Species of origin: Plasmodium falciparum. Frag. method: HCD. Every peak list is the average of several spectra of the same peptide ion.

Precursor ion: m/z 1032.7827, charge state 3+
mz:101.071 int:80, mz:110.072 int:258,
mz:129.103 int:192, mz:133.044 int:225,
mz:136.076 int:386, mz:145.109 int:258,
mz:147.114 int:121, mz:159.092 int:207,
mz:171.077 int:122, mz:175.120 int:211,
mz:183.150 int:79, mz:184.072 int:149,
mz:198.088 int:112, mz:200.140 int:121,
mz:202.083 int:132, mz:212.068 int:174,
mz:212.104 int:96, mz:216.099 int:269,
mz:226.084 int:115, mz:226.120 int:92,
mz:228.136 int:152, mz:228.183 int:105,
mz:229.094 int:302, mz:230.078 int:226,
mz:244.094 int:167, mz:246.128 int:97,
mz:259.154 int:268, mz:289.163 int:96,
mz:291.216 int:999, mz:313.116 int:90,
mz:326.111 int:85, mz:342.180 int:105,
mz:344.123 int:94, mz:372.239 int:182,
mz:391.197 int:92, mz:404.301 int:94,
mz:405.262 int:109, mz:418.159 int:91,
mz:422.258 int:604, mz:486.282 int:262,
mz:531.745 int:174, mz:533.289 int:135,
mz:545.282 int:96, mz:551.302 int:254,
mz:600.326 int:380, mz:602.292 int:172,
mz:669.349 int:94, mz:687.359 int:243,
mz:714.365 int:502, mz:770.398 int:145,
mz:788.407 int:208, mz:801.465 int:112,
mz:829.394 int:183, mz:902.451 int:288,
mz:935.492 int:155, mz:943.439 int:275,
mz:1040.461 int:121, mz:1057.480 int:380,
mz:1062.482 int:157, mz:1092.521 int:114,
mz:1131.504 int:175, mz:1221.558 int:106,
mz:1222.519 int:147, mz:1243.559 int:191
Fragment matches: 291.216 -> y1, 422.258 -> y2, 551.302 -> y3, 714.365 -> y4, 829.394 -> y5, 943.439 -> y6, 1057.480 -> y7, 1243.559 -> y8, 259.154 -> b1, 372.239 -> b2, 486.282 -> b3, 600.326 -> b4, 687.359 -> b5, 788.407 -> b6, 902.451 -> b7, 1062.482 -> b8, 1222.519 -> b9, 533.289 -> y3-18, 1040.461 -> y7-17, 669.349 -> b5-18, 770.398 -> b6-18, 184.072 -> int NS-18, 198.088 -> int TN-18, 200.140 -> int IN-28, 202.083 -> int NS, 216.099 -> int TN, 228.136 -> int IN, 229.094 -> int NN, 230.078 -> int DN, 342.180 -> int INN, 344.123 -> int NND, 418.159 -> int TSDN, 133.044 -> C(cam) immonium, 136.076 -> Y immonium, 159.092 -> W immonium, 145.109 -> intact tag
ID: [iTRAQ4plex]-NINNSTNC[Carbamidomethyl]C[Carbamidomethyl]ITSDNTWNNDYEMK[iTRAQ4plex]
Estimated probability: 99%
Competing matches: -
Modified residues: an iTRAQ 4-plex tag on the N-terminus, carbamidomethylation on C8, carbamidomethylation on C9 and an iTRAQ 4-plex tag on K23; Elemental formula: C120[13C]6H194N36[15N]2O47S3; Calculated monoisotopic mass: 3095.3263 Da; Explained intensity: 71%; Residues the ladder does not order: I10-T15